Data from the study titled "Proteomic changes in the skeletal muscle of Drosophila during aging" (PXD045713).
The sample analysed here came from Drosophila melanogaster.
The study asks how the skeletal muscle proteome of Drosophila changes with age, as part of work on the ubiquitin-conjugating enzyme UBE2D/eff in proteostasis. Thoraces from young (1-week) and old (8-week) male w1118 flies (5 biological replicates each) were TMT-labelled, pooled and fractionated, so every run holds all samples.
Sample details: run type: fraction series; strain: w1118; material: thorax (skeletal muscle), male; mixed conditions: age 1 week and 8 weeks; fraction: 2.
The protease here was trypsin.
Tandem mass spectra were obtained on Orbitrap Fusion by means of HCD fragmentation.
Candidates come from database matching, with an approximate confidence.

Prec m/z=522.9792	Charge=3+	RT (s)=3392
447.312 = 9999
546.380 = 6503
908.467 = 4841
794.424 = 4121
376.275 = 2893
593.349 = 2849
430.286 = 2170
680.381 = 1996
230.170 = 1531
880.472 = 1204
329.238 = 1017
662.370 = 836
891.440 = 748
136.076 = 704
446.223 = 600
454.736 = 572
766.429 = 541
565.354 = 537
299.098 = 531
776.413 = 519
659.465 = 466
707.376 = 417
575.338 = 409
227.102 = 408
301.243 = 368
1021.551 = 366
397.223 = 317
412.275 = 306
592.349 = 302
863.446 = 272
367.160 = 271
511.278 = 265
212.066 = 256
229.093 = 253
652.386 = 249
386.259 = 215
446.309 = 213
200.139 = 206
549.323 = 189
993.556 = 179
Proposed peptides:
#1 (tmt)-VTYSNNLVAK(tmt) - 0.99
Modified residues: a TMT 6/10/11-plex tag on the N-terminus and a TMT 6/10/11-plex tag on K10
Calculated mass: 1565.9183 Da
Error: -1.6 ppm
Share of listed intensity explained: 90%
Bonds covered: 9 of 9
Precursor neutral mass: 1565.916 Da
Peaks accounted for: [(447.31, "y2"), (546.38, "y3"), (908.47, "b6"), (794.42, "b5"), (376.28, "y1"), (593.35, "b3"), (430.29, "b2"), (680.38, "b4"), (230.17, "cleaved tag"), (880.47, "a6"), (329.24, "b1"), (662.37, "b4-H2O"), (891.44, "b6-NH3"), (136.08, "imm. Y"), (766.43, "a5"), (565.35, "a3"), (776.41, "b5-H2O"), (659.47, "y4"), (575.34, "b3-H2O"), (301.24, "a1"), (1021.55, "b7"), (412.28, "b2-H2O"), (229.09, "int(NN)"), (652.39, "a4"), (993.56, "a7")]